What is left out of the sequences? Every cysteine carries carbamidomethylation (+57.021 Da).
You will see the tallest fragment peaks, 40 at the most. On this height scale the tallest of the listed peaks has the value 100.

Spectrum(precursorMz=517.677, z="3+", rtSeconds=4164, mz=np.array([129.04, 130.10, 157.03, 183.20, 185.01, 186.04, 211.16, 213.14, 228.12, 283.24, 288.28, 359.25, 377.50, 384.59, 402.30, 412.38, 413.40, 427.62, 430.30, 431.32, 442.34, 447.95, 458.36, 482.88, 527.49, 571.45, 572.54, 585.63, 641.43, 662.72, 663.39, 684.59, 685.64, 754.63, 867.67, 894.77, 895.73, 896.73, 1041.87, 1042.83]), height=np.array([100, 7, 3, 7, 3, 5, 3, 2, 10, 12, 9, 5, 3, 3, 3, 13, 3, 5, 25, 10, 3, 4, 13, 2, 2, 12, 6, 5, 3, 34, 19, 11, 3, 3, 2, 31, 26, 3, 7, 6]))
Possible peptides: {"VKPGKFPLLLVALR": "near certain, 99%"}
Chemical formula: C76H131N19O15
Share of listed intensity explained: 39%
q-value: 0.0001
Neutral mass: 1550.009 Da
Interpreted peaks:
b2-17	211.16
b2	228.12
y2	288.28
y3	359.25
y8^2	447.95
y4	458.36
y5	571.45
y5 M+1	572.54
y10^2	585.63
y12^2	662.72
y6	684.59
y6 M+1	685.64
b7	754.63
b8	867.67
y8	894.77
y9	1041.87
y9 M+1	1042.83

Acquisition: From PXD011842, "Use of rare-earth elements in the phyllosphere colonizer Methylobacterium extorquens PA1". Sample origin: Methylorubrum extorquens PA1. Experimental condition: strain: PA1; material: bacterial cells. The proteins had been digested by trypsin. For these measurements the instrument was Orbitrap Fusion and fragmentation was done by HCD. Fragment tolerance: 0.5 m/z.